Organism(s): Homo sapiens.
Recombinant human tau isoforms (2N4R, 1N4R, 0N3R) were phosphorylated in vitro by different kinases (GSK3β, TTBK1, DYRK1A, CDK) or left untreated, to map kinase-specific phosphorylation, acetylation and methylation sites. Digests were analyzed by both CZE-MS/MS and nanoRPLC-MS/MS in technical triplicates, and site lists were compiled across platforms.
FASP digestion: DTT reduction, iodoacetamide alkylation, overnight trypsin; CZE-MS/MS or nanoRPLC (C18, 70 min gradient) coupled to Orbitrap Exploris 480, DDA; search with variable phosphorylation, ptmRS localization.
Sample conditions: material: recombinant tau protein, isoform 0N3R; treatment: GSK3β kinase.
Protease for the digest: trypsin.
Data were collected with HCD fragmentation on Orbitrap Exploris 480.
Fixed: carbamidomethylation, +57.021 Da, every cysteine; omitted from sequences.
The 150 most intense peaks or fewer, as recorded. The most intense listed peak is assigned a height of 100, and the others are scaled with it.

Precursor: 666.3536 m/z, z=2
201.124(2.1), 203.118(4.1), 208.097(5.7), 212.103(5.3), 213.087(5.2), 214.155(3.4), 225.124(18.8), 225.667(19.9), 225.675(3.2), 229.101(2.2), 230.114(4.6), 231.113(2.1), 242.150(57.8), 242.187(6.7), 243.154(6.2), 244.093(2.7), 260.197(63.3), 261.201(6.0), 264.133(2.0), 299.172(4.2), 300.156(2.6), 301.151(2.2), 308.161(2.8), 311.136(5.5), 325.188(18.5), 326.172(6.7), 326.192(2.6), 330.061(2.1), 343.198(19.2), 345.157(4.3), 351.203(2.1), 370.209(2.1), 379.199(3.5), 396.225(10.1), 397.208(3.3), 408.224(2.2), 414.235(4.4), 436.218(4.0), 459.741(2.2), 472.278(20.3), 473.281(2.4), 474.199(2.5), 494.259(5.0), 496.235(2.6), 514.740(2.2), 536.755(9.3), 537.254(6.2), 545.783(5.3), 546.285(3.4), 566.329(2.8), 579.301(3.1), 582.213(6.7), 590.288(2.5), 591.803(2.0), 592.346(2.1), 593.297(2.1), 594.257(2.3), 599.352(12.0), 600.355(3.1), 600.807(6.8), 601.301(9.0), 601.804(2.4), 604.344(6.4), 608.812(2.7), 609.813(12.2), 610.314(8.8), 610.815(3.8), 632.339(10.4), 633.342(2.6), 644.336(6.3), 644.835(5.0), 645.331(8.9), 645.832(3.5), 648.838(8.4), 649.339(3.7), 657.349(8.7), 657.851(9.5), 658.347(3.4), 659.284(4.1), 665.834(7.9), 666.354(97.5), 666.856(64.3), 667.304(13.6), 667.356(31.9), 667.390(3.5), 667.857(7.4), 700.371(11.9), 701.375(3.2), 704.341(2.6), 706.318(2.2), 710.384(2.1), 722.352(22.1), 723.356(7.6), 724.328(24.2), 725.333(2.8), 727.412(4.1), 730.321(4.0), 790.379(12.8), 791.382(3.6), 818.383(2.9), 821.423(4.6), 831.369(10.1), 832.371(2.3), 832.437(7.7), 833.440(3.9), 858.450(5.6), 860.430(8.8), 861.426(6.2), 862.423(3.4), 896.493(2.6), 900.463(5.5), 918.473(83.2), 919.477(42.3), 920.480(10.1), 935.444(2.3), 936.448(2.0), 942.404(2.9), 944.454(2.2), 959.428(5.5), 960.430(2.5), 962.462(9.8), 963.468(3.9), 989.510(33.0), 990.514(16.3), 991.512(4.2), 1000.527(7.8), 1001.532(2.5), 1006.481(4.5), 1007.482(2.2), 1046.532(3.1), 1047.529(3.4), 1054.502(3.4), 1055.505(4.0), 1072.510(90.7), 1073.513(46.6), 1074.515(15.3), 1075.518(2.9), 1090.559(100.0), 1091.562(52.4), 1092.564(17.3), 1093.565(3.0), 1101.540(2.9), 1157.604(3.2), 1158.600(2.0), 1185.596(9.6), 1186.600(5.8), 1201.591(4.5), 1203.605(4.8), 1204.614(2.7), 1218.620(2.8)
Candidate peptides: unknown
Measured neutral mass: 1330.693 Da